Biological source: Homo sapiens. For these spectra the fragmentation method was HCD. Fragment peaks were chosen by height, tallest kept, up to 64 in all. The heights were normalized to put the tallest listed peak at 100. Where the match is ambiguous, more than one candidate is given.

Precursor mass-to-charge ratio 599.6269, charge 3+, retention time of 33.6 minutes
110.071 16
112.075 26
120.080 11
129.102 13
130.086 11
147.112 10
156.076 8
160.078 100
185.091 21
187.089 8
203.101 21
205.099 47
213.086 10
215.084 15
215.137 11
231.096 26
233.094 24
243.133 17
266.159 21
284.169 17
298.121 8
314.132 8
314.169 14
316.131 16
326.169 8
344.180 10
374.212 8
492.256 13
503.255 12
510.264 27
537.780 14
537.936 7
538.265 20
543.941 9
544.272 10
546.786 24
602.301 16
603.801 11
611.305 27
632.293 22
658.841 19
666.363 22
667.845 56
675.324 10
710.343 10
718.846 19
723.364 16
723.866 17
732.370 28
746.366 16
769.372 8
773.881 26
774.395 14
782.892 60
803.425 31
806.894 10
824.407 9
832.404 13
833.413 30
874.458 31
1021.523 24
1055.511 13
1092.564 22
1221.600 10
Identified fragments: 147.112 -> y(1) | 284.169 -> y(2) | 510.264 -> y(4) | 666.363 -> y(5) | 803.425 -> y(6) | 874.458 -> y(7) | 1021.523 -> y(8) | 1092.564 -> y(9) | 546.786 -> y(9)²⁺ | 1221.600 -> y(10) | 611.305 -> y(10)²⁺ | 667.845 -> y(11)²⁺ | 732.370 -> y(12)²⁺ | 782.892 -> y(13)²⁺ | 833.413 -> y(14)²⁺ | 233.094 -> b(2) | 129.102 -> y(1)-H2O | 130.086 -> y(1)-NH3 | 266.159 -> y(2)-H2O | 492.256 -> y(4)-H2O | 537.780 -> y(9)-H2O²⁺ | 538.265 -> y(9)-NH3²⁺ | 602.301 -> y(10)-H2O²⁺ | 658.841 -> y(11)-H2O²⁺ | 723.364 -> y(12)-H2O²⁺ | 773.881 -> y(13)-H2O²⁺ | 824.407 -> y(14)-H2O²⁺ | 215.084 -> b(2)-H2O | 316.131 -> b(3)-H2O | 205.099 -> a(2) | 185.091 -> int TT-H2O | 203.101 -> int TT | 213.086 -> int TE-H2O | 215.137 -> int EL-CO | 231.096 -> int TE | 243.133 -> int EL | 314.169 -> int LEA | 326.169 -> int TEL-H2O | 344.180 -> int TEL | 110.071 -> immonium H | 120.080 -> immonium F | 723.866 -> y(12)-H2O²⁺ iso1
Ranked matches:
- MTTELEAFAHRPEHK (almost certain)
Mods: none | Molecular formula: C78H121N23O24S | Precursor mass error: -4.8 ppm | Share of listed intensity explained: 72% | Bond coverage: 13 of 14 | Protein's organism: Homo sapiens | Order taken from the database: P12-E13